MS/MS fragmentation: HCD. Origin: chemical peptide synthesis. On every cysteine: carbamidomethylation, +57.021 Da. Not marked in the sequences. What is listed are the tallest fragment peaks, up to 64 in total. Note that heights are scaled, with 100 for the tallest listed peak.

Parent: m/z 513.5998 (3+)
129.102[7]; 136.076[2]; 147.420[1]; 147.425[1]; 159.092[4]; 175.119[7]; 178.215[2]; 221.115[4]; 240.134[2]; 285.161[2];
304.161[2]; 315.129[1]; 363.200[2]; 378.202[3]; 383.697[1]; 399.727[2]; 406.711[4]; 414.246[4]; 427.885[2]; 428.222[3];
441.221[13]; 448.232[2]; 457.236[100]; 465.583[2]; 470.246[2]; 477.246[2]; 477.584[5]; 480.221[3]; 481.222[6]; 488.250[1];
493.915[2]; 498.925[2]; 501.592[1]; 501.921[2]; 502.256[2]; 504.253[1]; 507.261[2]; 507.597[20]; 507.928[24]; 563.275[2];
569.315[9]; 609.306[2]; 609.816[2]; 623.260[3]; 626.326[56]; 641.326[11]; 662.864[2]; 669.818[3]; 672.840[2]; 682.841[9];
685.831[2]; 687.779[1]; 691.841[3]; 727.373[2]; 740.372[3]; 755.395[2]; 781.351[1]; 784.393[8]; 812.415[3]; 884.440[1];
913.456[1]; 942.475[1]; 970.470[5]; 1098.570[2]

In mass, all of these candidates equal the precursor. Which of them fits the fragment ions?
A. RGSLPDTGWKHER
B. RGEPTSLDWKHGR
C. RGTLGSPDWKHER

A; RGSLPDTGWKHER. A count of matched b and y ions gives 21 for A, 3 for B and 13 for C.

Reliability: 99%
Peak labels: y1 175.119; y2 304.161; y3 441.221; y3^2 221.115; y4 569.315; y4^2 285.161; y5 755.395; y5^2 378.202; y6 812.415; y6^2 406.711; y7 913.456; y7^2 457.236; y9^2 563.275; y12^2 691.841; b4 414.246; b6 626.326; b7 727.373; b8 784.393; b9 970.470; b10 1098.570; b12^2 682.841; y7-18^2 448.232; b8-18^2 383.697; a9 942.475; p-18^3 507.597; p-17^3 507.928; imm(W) 159.092